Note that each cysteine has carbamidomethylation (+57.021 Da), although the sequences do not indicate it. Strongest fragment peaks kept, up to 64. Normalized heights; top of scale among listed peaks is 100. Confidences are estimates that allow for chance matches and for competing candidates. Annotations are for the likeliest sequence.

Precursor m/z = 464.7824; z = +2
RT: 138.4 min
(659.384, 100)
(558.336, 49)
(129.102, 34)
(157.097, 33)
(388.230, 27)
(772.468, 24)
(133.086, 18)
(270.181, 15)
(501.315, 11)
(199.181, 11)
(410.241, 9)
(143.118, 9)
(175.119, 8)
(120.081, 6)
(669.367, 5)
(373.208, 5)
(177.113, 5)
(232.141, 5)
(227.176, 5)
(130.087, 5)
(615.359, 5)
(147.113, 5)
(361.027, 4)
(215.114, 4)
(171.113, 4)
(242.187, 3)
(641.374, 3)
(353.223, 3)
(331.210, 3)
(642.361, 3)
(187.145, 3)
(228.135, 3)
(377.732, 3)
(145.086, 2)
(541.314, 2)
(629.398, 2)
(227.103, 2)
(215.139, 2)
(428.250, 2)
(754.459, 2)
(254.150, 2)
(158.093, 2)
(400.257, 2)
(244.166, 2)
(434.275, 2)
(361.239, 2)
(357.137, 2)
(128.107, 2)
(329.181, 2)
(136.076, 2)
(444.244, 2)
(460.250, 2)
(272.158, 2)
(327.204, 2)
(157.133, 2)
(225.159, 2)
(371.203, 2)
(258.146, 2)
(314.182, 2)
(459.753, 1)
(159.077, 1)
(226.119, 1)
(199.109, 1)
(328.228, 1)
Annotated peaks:
a1+	129.102
internal-GL-CO	143.118
b1+	157.097
y1-NH3+	158.093
internal-TG	159.077
internal-GL	171.113
y1+	175.119
internal-IT-CO	187.145
y2-NH3+	215.114
internal-IT	215.139
internal-GLG	228.135
y2+	232.141
a2+	242.187
b2+	270.181
y3-NH3+	314.182
internal-GLGV	327.204
internal-TGLG	329.181
y3+	331.210
y4-NH3+	371.203
y8-H2O++	377.732
y4+	388.230
a4+	400.257
b4-H2O+	410.241
b4+	428.250
y5+	501.315
y6-NH3+	541.314
y6+	558.336
y7-H2O+	641.374
y7-NH3+	642.361
y7+	659.384
y8+	772.468
Match: (+43.01)-LITGLGVGR
Conf.: 0.99
PTMs: carbamylation on the N-terminus; Formula: C40H73N13O12; Share of listed intensity explained: 76%; From protein: Myb-binding protein 1A (MYBBP1A, Q9BQG0); Position in protein: 77-85; Species: Homo sapiens; Residues whose order the peaks leave open: none

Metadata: Source species: Homo sapiens. The sample: run type: fraction series; strain: HEK293; material: cells; dose: 250 µg peptide; fraction: 05. enzyme=trypsin. Fragmentation method: HCD.